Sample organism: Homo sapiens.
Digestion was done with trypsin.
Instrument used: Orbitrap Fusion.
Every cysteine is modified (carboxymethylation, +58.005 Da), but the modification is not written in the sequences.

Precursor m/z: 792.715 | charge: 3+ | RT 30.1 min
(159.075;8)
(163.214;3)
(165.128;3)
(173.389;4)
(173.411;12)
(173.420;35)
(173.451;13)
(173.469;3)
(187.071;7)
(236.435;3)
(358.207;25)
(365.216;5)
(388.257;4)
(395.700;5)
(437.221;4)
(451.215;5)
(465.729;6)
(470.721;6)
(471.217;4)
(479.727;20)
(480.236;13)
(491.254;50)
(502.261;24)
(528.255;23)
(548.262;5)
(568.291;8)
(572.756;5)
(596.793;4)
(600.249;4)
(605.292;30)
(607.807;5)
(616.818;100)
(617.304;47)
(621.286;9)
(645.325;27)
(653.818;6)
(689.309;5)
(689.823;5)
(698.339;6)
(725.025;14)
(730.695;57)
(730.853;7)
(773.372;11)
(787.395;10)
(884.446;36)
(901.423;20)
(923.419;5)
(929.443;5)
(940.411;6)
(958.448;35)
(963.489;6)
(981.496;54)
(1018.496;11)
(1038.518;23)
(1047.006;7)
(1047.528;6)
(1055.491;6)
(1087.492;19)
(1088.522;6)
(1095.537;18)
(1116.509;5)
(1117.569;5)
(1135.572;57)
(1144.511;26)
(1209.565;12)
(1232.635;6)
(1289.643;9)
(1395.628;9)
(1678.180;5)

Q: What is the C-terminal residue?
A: Lysine (K)

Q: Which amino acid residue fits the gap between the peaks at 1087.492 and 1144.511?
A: The peaks are 57.019 apart, matching glycine (G) with residue mass 57.021.

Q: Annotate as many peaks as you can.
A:
358.207  y4
502.261  y6
787.395  y9
884.446  y10
981.496  y11
491.254  y11++
1038.518  y12
1135.572  y13
568.291  y13++
1232.635  y14
616.818  y14++
1289.643  y15
645.325  y15++
1018.496  y23++
1047.006  y24++
698.339  y24+++
1095.537  y25++
730.695  y25+++
187.071  b2
1087.492  b12
1144.511  b13
572.756  b13++
621.286  b14++
1395.628  b16
963.489  y11-H2O
1117.569  y13-H2O
607.807  y14-H2O++
471.217  b11-H2O++
689.309  b16-H2O++
159.075  a2
1116.509  a13
365.216  int. PPGI

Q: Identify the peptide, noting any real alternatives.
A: GEPGPQGHAGAQGPPGPPGIN(deam)GSPGGK (confidence 95%)